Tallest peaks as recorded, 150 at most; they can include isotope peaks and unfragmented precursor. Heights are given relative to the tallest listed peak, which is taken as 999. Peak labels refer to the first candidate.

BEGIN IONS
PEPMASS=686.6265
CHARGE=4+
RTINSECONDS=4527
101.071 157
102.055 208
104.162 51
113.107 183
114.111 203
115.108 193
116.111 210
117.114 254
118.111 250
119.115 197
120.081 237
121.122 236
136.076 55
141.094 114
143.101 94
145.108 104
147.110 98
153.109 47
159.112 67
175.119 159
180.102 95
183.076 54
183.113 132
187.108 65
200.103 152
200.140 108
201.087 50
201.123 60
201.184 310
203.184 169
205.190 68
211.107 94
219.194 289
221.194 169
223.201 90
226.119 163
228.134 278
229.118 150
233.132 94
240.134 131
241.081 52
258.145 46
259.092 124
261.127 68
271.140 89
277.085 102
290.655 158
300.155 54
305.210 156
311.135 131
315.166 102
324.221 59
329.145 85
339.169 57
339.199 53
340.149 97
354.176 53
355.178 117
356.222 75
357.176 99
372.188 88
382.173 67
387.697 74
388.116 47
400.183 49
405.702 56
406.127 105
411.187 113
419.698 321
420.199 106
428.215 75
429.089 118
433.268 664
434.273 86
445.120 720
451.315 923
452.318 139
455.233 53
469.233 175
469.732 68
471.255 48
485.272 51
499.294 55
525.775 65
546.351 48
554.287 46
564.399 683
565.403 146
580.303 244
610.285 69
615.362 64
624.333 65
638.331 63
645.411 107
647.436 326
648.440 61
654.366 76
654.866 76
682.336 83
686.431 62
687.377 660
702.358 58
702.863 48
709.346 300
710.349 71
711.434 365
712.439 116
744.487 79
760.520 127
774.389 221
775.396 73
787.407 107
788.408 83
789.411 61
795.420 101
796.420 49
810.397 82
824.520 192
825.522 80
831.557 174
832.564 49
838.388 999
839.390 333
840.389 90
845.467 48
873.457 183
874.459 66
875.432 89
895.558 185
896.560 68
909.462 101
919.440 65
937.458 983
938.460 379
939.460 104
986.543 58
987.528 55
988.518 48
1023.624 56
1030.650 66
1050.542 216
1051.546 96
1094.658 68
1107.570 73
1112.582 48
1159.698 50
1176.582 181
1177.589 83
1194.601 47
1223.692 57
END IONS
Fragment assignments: {"451.315": "y1 +K(itraq8)", "564.399": "y2 +L", "711.434": "y3 +M(ox)", "356.222": "y3²⁺", "824.520": "y4 +L", "895.558": "y5 +A", "1023.624": "y6 +Q", "1094.658": "y7 +A", "1223.692": "y8 +E", "433.268": "b1 +(itraq8)-Q", "580.303": "b2 +M(ox)", "709.346": "b3 +E", "838.388": "b4 +E", "937.458": "b5 +V", "1050.542": "b6 +L", "1107.570": "b7 +G", "1194.601": "b8 +S", "647.436": "y3-CH4SO", "324.221": "y3-CH4SO²⁺", "760.520": "y4-CH4SO", "831.557": "y5-CH4SO", "1030.650": "y7-CH4SO", "1159.698": "y8-CH4SO", "774.389": "b4-CH4SO", "873.457": "b5-CH4SO", "919.440": "b5-H2O", "986.543": "b6-CH4SO", "1176.582": "b8-H2O", "810.397": "a4", "909.462": "a5", "240.134": "int LGS-H2O", "258.145": "int LGS", "271.140": "int AQA", "300.155": "int VEA", "311.135": "int EAQ-H2O", "315.166": "int SVQ", "329.145": "int EAQ", "339.169": "int QVE-H2O", "357.176": "int QVE", "372.188": "int GSVQ", "388.116": "int M(ox)EE-H2O", "400.183": "int EAQA", "406.127": "int M(ox)EE", "428.215": "int QVEA", "101.071": "imm(Q)", "102.055": "imm(E)", "305.210": "whole tag", "113.107": "reporter", "114.111": "reporter", "115.108": "reporter", "116.111": "reporter", "117.114": "reporter", "118.111": "reporter", "119.115": "reporter", "121.122": "reporter", "434.273": "b1 M+1", "452.318": "y1 M+1", "565.403": "y2 M+1", "648.440": "y3-CH4SO M+1", "710.349": "b3 M+1", "712.439": "y3 M+1", "775.396": "b4-CH4SO M+1", "825.522": "y4 M+1", "832.564": "y5-CH4SO M+1", "839.390": "b4 M+1", "840.389": "b4 M+2", "874.459": "b5-CH4SO M+1", "896.560": "y5 M+1", "938.460": "b5 M+1", "939.460": "b5 M+2", "1051.546": "b6 M+1", "1177.589": "b8-H2O M+1"}
Shortlist:
1. (itraq8)-QM(ox)EEVLGSVQVEAQALM(ox)LK(itraq8) - almost certain
PTMs: an iTRAQ 8-plex tag on the N-terminus, oxidation on M2, oxidation on M17 and an iTRAQ 8-plex tag on K19 | Elemental formula: C104[13C]14H203N29[15N]2O38S2 | Calculated mass: 2742.4757 Da | Precursor mass error: +0.4 ppm | Matched intensity: 60% | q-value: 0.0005 | From protein: Tetratricopeptide repeat protein 5 (Ttc5, Q5BK48) | Position in protein: 56-74 | Order taken from the database: V9-V11
Probably co-isolated: (itraq8)-M(ox)TELFQSLGDLNNVR (3+), giving y1 175.119, y5 615.362, b3 682.336, y7 787.407, b4 795.420, y9 987.528

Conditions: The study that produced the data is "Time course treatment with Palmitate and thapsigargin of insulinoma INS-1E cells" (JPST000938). Sample from Rattus rattus. Experimental condition: material: INS-1E insulinoma cells; strain: INS-1E. Cleavage enzyme: trypsin. The fragmentation method was HCD, and the measurements were made on LTQ Orbitrap Velos.